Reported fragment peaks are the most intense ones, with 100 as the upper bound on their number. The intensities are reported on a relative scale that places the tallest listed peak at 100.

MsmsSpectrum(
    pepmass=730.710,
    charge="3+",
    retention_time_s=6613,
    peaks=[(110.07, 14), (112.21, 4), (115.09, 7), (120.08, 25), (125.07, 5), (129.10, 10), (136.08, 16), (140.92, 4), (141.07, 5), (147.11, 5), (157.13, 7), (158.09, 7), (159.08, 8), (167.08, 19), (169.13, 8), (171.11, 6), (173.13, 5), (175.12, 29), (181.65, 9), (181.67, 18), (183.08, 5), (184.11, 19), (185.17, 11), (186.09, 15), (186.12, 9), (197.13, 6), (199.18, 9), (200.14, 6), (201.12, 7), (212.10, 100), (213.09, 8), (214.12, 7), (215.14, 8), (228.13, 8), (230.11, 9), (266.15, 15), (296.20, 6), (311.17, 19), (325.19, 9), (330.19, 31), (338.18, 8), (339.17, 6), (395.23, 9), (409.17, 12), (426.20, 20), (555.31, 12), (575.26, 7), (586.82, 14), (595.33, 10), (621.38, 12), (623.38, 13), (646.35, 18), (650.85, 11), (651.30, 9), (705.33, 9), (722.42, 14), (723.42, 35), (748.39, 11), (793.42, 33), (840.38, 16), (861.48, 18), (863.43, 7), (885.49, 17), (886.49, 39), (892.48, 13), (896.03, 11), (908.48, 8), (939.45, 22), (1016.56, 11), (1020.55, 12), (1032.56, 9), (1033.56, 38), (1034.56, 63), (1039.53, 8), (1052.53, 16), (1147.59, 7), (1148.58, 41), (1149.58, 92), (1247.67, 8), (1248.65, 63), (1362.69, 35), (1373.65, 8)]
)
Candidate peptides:
#1 ANIGDLPLGGMVIVNSDEFTK	90%
Modified residues: none
Chemical formula: C96H156N24O32S
Calculated monoisotopic mass: 2189.1038 Da
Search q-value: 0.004
Species: Mycobacterium tuberculosis
Observed mass: 2189.108 Da
Ions assigned:
ion	m/z
F immonium	120.08
y8	939.45
y7	840.38
y9	1052.53
b2	186.09
y1-H2O	129.10
y3	395.23
b11	1039.53
b10	908.48
b4-H2O	338.18
a2	158.09
b4-NH3	339.17
y1	147.11
Looks chimeric with: AAAFIHHLPVDQVFTLEAGR [z=3] - y1 175.12, b3 214.12, y6 646.35, b7 748.39, y7 793.42, b8 861.48, y9 1020.55

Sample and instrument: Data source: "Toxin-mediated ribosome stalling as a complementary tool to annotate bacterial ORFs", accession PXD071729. The sample was obtained from Mycobacterium tuberculosis H37Rv. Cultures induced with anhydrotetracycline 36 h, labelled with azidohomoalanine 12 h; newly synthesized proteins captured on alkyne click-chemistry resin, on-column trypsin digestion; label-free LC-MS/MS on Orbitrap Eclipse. Proteins were proteolysed with trypsin. Instrument | Orbitrap Eclipse.